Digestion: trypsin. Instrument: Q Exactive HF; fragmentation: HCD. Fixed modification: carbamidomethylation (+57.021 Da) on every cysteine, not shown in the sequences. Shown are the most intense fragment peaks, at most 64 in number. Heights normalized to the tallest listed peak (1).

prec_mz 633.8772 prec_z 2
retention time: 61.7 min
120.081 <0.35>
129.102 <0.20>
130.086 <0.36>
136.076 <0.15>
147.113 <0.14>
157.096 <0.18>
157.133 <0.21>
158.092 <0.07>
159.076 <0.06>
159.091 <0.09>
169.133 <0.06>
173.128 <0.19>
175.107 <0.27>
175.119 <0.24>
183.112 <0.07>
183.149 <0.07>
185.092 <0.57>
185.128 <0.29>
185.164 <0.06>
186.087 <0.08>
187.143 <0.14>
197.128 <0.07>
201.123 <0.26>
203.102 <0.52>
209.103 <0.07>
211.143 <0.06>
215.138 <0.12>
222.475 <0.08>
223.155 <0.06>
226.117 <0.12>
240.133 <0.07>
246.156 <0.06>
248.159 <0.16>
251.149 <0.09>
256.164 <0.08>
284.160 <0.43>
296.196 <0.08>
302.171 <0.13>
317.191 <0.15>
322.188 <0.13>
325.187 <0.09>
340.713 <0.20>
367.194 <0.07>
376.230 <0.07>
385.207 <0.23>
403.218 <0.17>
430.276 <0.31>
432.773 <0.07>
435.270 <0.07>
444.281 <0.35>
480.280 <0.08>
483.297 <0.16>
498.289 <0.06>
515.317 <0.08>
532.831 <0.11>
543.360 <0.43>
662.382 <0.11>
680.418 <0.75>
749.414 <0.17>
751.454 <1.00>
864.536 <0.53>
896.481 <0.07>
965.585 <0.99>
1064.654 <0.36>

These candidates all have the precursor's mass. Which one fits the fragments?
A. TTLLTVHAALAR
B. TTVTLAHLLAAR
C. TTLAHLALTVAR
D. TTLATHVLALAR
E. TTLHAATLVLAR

Select B (TTVTLAHLLAAR).

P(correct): 99%
Peaks accounted for:
  157.133 internal LA-CO
  158.092 y1-NH3
  173.128 internal TV-CO
  175.107 a2
  175.119 y1
  183.112 internal TV-H2O
  185.092 b2-H2O
  185.128 internal LA
  187.143 internal TL-CO
  197.128 internal TL-H2O
  201.123 internal TV
  203.102 b2
  209.103 internal AH
  215.138 internal TL
  223.155 internal HL-CO
  246.156 y2
  251.149 internal HL
  256.164 internal LAA
  284.160 b3-H2O
  302.171 b3
  317.191 y3
  322.188 internal LAH
  340.713 y6^2
  376.230 y7^2
  385.207 b4-H2O
  403.218 b4
  430.276 y4
  432.773 y8^2
  435.270 internal LAHL
  483.297 y9^2
  498.289 b5-H2O
  532.831 y10^2
  543.360 y5
  680.418 y6
  751.454 y7
  864.536 y8
  965.585 y9
  1064.654 y10